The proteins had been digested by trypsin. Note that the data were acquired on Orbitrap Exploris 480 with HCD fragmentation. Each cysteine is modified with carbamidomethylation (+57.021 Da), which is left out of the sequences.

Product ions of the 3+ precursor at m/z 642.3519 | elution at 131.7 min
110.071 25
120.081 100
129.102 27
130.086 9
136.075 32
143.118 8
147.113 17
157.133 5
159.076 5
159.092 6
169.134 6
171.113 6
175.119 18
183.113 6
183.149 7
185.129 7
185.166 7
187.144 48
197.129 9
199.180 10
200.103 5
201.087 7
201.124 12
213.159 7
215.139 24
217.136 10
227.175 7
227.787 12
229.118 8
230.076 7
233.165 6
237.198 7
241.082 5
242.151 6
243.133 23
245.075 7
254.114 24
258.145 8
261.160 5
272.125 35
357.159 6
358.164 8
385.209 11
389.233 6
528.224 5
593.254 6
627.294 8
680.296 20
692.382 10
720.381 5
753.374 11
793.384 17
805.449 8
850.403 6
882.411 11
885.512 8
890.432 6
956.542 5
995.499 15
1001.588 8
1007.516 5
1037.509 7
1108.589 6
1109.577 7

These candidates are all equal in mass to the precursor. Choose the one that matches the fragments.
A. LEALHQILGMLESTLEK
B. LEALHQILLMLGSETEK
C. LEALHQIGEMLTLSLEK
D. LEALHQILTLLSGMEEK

Final answer: D, LEALHQILTLLSGMEEK.

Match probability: 99%
Labelled peaks: {"110.071": "immonium H", "129.102": "y(1)-H2O", "130.086": "y(1)-NH3", "147.113": "y(1)", "215.139": "a(2)", "243.133": "b(2)", "258.145": "y(2)-H2O", "593.254": "y(5)", "680.296": "y(6)", "692.382": "b(6)", "793.384": "y(7)", "805.449": "b(7)", "1001.588": "b(9)-H2O", "1007.516": "y(9)"}